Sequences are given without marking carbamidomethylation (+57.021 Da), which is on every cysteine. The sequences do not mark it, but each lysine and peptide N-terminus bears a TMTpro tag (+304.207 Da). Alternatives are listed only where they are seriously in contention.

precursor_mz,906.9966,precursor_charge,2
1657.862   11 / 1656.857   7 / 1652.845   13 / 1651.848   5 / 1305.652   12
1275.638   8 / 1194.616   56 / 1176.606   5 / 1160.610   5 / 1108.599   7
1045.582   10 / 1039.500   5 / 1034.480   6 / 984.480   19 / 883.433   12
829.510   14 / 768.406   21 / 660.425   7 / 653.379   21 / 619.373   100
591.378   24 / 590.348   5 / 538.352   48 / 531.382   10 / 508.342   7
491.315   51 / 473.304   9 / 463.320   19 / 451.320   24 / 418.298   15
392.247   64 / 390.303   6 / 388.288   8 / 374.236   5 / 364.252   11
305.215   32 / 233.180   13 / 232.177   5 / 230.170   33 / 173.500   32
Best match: SVQPLTDDDSK (99%)
Molecular formula: C65[13C]14H131N15[15N]4O28; Theoretical neutral mass: 1811.9762 Da; Explained intensity: 74%; Cleavages seen: 9 of 10; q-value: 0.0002; Protein match: Dual specificity calcium/calmodulin-dependent 3',5'-cyclic nucleotide phosphodiesterase 1B (Pde1b, Q01066); Location: 442-452; Organism: Rattus norvegicus; Observed mass: 1811.979 Da
Assigned peaks:
ion	m/z
b3	619.373
b1	392.247
y8	1194.616
b2	491.315
y2	538.352
cleaved tag	305.215
a3	591.378
y1	451.320
y3	653.379
y4	768.406
y6	984.480
a2	463.320
b5	829.510
y5	883.433
y9-NH3	1305.652
a1	364.252
b7	1045.582
b2-H2O	473.304
b9	1275.638
y8-H2O	1176.606
b8	1160.610

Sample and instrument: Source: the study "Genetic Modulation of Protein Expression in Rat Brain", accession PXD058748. Material from Rattus norvegicus was analysed. Proteins were subjected to digestion with trypsin. Instrument used: Orbitrap Fusion. Fragmentation used: HCD.